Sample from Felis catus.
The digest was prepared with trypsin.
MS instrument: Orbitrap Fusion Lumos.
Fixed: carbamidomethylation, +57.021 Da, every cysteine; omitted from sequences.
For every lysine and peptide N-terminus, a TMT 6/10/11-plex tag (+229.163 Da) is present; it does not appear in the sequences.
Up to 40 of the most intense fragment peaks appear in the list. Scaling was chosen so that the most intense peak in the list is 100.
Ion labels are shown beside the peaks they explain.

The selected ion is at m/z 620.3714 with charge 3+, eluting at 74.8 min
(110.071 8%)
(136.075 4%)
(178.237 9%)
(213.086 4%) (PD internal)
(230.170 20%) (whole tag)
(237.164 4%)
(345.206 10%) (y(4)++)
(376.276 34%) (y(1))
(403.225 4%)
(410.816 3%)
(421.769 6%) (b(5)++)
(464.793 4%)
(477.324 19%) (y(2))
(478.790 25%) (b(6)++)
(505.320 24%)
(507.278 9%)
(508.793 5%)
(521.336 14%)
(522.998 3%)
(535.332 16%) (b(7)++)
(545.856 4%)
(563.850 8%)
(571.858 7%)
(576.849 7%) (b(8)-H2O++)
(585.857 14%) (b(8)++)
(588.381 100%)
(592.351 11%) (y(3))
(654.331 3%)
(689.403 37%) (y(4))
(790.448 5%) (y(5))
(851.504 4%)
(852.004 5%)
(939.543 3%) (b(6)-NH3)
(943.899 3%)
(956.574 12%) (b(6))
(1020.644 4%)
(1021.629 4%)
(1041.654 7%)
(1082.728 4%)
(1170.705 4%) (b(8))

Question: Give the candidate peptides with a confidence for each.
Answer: RITLENLTPDTK (confidence 99%)

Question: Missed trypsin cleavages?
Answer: 1 missed: after R1.

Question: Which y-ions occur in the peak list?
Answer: y1, y2, y3, y4 and y5.